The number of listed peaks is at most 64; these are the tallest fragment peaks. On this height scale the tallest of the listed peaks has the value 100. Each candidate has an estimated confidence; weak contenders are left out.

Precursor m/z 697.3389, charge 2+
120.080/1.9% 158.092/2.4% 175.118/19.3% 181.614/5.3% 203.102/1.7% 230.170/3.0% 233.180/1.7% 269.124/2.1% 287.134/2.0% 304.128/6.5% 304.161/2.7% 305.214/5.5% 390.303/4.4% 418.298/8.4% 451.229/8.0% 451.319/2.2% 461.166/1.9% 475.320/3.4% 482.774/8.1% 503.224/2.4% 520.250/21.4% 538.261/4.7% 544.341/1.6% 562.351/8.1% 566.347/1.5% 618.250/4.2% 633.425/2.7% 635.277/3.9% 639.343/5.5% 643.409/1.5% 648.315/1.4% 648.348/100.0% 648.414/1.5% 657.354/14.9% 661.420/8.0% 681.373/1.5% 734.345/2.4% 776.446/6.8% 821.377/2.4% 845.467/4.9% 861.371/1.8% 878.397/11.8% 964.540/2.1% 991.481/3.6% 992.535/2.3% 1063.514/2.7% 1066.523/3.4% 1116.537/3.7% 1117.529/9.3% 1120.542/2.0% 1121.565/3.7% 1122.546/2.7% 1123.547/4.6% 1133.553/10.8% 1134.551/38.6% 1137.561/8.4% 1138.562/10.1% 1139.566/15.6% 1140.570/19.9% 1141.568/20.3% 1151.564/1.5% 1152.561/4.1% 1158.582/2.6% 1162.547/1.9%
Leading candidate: (+304.21)-LGSVDS(+79.97)FER - firm
Mass error: +1.5 ppm; Intensity explained: 49%; Cleavages seen: 8 of 8; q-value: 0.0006; Source protein: TBC1 domain family member 4 (TBC1D4, O60343); Residues: 586-594
Fragment annotation:
- Imm-F, 120.080
- y1-17, 158.092
- y1, 175.118
- y2-17, 287.134
- y2, 304.161
- intact tag, 305.214
- a1, 390.303
- b1, 418.298
- y3, 451.229
- b2, 475.320
- y4-98, 520.250
- b3-18, 544.341
- b3, 562.351
- a4, 633.425
- y5-98, 635.277
- b4-18, 643.409
- precursor-98^2, 648.348
- b4, 661.420
- y6-98, 734.345
- b5, 776.446
- y7-98, 821.377
- b6-98, 845.467
- y8-98, 878.397
- b7-98, 992.535

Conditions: The material is from Homo sapiens. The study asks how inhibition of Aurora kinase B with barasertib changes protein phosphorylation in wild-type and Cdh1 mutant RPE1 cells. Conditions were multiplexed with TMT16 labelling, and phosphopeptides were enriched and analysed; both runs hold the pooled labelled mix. Urea lysis, reduction/alkylation, LysC/trypsin digestion, TMT16 labelling, pooling, Fe-NTA phosphopeptide enrichment, StageTip desalting; hrMS2 on Orbitrap Eclipse (flow-through fractionated by basic reverse phase for RTS-SPS-MS3). Digestion protease: trypsin. MS instrument: Orbitrap Eclipse | fragmentation: HCD.